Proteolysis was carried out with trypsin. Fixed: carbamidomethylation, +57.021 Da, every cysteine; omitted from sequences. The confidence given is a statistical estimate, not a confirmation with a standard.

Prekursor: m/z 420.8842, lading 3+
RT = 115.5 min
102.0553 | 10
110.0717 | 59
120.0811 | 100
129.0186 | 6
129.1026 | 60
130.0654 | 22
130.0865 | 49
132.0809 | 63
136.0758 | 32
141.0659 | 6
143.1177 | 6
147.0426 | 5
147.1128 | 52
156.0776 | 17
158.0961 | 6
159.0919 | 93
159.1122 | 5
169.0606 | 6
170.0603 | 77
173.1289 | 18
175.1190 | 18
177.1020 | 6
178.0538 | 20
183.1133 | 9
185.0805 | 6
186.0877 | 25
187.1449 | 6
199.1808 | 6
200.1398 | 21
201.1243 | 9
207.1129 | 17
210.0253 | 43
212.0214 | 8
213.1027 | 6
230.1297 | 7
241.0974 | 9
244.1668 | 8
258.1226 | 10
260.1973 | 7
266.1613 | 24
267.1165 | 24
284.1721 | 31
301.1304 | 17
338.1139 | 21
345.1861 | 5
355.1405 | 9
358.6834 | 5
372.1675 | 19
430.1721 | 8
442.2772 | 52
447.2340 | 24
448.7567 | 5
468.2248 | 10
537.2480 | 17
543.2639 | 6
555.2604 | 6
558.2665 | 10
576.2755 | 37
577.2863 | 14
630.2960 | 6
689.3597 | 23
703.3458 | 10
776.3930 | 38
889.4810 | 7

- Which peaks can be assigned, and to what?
  y1 +K 147.1128
y2 +H 284.1721
y3 +Y 447.2340
y4 +E 576.2755
y5 +L 689.3597
y5++ 345.1861
y6 +S 776.3930
y7 +L 889.4810
b2 +WA 258.1226
b3 +N 372.1675
y1-H2O 129.1026
y1-NH3 130.0865
y2-H2O 266.1613
y4-H2O 558.2665
b3-NH3 355.1405
b4-NH3 468.2248
b5-NH3 555.2604
a2 230.1297
int EYH 430.1721
imm(E) 102.0553
imm(H) 110.0717
imm(Y) 136.0758
imm(W) 159.0919

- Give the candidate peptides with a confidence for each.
  WANLSLEYHK
Estimated confidence: 0.99